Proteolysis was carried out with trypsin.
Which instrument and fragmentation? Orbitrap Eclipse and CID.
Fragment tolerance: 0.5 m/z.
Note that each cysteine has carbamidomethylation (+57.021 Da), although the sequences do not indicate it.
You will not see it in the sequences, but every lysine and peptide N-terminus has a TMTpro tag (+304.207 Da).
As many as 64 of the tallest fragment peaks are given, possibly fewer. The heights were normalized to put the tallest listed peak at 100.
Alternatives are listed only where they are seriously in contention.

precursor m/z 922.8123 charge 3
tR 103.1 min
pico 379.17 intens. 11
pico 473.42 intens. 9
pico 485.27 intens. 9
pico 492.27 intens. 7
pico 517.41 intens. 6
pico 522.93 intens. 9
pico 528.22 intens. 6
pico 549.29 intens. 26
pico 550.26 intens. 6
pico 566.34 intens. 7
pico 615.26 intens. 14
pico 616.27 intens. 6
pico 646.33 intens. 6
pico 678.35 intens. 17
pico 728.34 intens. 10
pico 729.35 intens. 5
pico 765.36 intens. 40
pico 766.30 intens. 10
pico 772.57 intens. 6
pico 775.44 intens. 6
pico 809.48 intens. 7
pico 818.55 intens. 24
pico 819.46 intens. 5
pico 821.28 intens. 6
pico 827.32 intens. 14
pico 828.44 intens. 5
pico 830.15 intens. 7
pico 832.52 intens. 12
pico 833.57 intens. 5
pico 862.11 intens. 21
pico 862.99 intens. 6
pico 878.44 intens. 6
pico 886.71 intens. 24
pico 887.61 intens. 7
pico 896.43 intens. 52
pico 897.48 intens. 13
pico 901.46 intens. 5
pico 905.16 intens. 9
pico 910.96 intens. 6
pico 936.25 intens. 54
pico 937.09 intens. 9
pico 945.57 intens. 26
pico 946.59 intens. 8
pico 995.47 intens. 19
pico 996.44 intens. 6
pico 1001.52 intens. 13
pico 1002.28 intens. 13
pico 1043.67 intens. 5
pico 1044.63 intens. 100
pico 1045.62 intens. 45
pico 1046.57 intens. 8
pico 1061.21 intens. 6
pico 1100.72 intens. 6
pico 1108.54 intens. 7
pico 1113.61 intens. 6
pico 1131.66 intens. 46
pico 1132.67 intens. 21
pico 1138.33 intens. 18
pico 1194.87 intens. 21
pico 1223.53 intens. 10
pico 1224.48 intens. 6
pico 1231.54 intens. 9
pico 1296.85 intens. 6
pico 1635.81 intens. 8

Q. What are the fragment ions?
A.
379.17 y3+ +GM(+15.99)R
492.27 y4+ +L
549.29 y5+ +G
678.35 y6+ +E
765.36 y7+ +S
896.43 y8+ +M
995.47 y9+ +V
1108.54 y10+ +L
1223.53 y11+ +D
1635.81 y15+
818.55 y15++
862.11 y16++ +S
1061.21 y20++
517.41 b2+ +LV
646.33 b3+ +E
775.44 b4+ +E
832.52 b5+ +G
945.57 b6+ +I
473.42 b6++
1044.63 b7+ +V
522.93 b7++
1131.66 b8+ +S
566.34 b8++
772.57 b12++
830.15 b13++ +D
886.71 b14++ +L
936.25 b15++ +V
1001.52 b16++ +M
1138.33 b19++ +SEG
1194.87 b20++ +L
1296.85 b22++ +GM(+15.99)
878.44 y8-H2O+
809.48 y15-H2O++
1113.61 b8-H2O+
1100.72 b18-H2O++
550.26 y5+ iso1
766.30 y7+ iso1
833.57 b5+ iso1
897.48 y8+ iso1
946.59 b6+ iso1
1045.62 b7+ iso1
1132.67 b8+ iso1
1224.48 y11+ iso1

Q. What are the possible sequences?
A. LVEEGIVSPSDLDLVMSEGLGM(+15.99)R
P(correct): 0.99

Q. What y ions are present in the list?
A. y3, y4, y5, y6, y7, y8, y9, y10, y11, y15, y16 and y20.

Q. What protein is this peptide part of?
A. Lambda-crystallin homolog (CRYL1, Q9Y2S2), residues 209 to 231.

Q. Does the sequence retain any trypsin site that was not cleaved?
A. It has none.